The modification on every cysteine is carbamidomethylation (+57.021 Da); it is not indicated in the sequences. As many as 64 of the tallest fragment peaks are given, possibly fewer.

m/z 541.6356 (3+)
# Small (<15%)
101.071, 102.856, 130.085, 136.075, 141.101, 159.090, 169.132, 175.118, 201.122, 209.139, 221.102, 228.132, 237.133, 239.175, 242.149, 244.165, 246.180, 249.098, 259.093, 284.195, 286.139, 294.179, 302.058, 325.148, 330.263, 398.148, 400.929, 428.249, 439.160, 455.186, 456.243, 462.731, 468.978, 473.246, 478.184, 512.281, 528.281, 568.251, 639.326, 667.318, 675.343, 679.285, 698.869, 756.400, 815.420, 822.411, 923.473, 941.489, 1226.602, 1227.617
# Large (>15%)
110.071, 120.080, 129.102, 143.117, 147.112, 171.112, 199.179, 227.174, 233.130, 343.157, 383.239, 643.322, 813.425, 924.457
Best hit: LLGIGDIQGLMEHVK - secure
Modifications: none; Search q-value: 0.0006; Neutral mass: 1621.885 Da
Identified fragments:
  101.071 Q immonium
  110.071 H immonium
  129.102 y1-H2O
  130.085 y1-NH3
  143.117 internal LG-CO
  147.112 y1
  171.112 internal LG
  199.179 a2
  209.139 internal HV-CO
  227.174 b2
  228.132 internal GIG
  237.133 internal HV
  242.149 internal IQ
  246.180 y2
  284.195 b3
  286.139 internal IGD
  343.157 internal GIGD
  383.239 y3
  398.148 internal MEH
  462.731 y8-NH3^2
  512.281 y4
  643.322 y5
  698.869 y13^2
  756.400 y6
  813.425 y7
  923.473 y8-H2O
  924.457 y8-NH3
  941.489 y8
  1226.602 y11

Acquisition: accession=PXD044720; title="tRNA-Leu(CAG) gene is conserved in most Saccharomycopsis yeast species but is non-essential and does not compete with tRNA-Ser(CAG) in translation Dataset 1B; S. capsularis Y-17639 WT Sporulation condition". This one is from Saccharomycopsis capsularis. Recorded for this sample: strain: Y-17639; genotype: wild type; material: cells; medium: YM agar; time: 24 days; condition: sporulation. The peptides come from proteins digested with trypsin. The mass spectrometer was Q Exactive. Fragment peaks have been charge-reduced to 1+ wherever their charge could be determined.